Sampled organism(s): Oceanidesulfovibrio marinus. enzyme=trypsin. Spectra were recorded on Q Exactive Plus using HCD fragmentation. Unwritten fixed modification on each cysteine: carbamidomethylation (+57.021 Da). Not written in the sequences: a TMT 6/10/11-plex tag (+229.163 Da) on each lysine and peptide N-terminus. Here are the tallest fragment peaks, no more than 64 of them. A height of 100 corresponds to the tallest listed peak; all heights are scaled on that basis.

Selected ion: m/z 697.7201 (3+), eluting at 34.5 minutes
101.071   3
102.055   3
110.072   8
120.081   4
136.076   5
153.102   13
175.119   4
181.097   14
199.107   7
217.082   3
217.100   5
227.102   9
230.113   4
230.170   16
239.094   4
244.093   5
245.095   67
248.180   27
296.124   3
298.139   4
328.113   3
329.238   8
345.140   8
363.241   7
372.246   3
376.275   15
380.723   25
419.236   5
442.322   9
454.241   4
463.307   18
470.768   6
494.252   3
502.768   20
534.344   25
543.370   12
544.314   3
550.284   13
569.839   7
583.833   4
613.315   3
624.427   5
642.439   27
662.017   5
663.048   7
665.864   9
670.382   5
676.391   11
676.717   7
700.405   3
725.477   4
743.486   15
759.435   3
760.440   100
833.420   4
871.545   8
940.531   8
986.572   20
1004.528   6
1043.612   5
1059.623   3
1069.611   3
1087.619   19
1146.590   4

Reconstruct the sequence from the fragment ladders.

The precursor is at m/z 697.7201, its charge is 3+, and its neutral mass is 2090.138 Da.

With water plus a proton (19.018) as the starting point, the y ladder from the C-terminus reads:
y1 376.275: +357.257 = K(+229.16)
y2 463.307: +87.032 = S
y3 534.344: +71.037 = A
y5 760.440: +226.096 = a gap that fits E + P (order open)
y7 1004.528: +244.088 = a gap that fits D + E, or M(+15.99) + P (order open)
MH+ - last y ion: 1086.62 = residues left unassigned

b ions, from the N-terminus, starting at a proton (1.007):
b1 329.238: +328.231 = V with the terminal +229.16
b2 442.322: +113.084 = L/I
b3 543.370: +101.048 = T
b4 642.439: +99.069 = V
b5 743.486: +101.047 = T
b6 871.545: +128.059 = Q
b7 986.572: +115.027 = D
b8 1087.619: +101.047 = T

The steps fix VLTVTQDT<244.088><226.096>ASK, where a mass stands for residues that they leave open. Read L as L or I.

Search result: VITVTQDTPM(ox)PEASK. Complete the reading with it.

244.088 Da is PM(ox), whose residues add up to 244.088.
226.096 Da is PE, whose residues add up to 226.095.
Peptide mass: 2090.134 Da (calculated).

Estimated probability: 0.99
Assigned peaks: 760.440 = y5, 245.095 = internal PM(ox), 642.439 = b4, 380.723 = y5^2+, 534.344 = y3, 986.572 = b7, 502.768 = y7^2+, 1087.619 = b8, 463.307 = y2, 230.170 = tag ion, 376.275 = y1, 743.486 = b5, 181.097 = internal TP-H2O, 543.370 = b3, 442.322 = b2, 227.102 = internal PE, 345.140 = internal TQD, 329.238 = b1, 871.545 = b6, 940.531 = y7-CH4SO, 199.107 = internal TP, 470.768 = y7-CH4SO^2+, 1004.528 = y7, 217.100 = internal PM(ox)-CO, 244.093 = internal QD, 624.427 = b4-H2O, 230.113 = internal TQ, 298.139 = internal PEA, 725.477 = b5-H2O, 454.241 = y6^2+, 101.071 = imm Q, 1069.611 = b8-H2O, 102.055 = imm E, 217.082 = internal DT, 494.252 = y7-NH3^2+, 1059.623 = a8